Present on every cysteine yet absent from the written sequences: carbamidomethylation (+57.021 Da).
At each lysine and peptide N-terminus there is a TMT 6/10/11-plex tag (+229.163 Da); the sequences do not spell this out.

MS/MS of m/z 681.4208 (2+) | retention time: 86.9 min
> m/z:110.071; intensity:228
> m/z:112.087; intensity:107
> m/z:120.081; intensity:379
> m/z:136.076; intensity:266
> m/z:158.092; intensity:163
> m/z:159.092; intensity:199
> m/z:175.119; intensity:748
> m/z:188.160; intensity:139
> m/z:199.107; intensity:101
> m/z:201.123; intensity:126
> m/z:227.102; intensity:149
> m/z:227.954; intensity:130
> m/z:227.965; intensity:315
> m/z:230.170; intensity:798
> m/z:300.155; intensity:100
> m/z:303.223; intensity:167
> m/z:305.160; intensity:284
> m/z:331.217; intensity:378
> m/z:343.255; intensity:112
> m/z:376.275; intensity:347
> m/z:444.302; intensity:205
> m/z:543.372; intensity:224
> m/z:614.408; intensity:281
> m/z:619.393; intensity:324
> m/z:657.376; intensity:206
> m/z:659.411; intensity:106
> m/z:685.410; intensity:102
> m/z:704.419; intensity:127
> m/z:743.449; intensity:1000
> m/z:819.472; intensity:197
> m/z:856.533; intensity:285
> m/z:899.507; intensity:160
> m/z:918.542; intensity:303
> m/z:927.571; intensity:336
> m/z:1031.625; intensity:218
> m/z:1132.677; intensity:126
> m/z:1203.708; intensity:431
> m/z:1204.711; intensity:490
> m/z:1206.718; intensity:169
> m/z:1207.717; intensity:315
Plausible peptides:
- TIVAEIAIFR (prob. 0.99)
Cleavages seen: 8 of 9 | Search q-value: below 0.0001 | Protein: Obelus (obe, Q9VF56) | Protein positions: 1366-1375 | Residues whose order the peaks leave open: I8-F9
What each peak is:
- R-NH3 immonium, 112.087
- F immonium, 120.081
- y1-NH3, 158.092
- y1, 175.119
- whole tag, 230.170
- int. VAE, 300.155
- a1, 303.223
- y2-NH3, 305.160
- b1, 331.217
- b2, 444.302
- b3, 543.372
- b4, 614.408
- y5, 619.393
- b5, 743.449
- y7, 819.472
- b6, 856.533
- y8, 918.542
- b7, 927.571
- y9, 1031.625

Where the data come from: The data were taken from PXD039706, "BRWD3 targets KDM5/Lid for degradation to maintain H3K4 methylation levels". This one is from Drosophila melanogaster. Sample conditions: material: embryos; time: 18-24 h after egg laying; extract: anti-HA immunoprecipitation; mixed conditions: BRWD3-HA IP and Oregon-R control IP, 3 replicates each. Proteins were proteolysed with trypsin. Mass spectrometer Orbitrap Fusion, fragmentation HCD.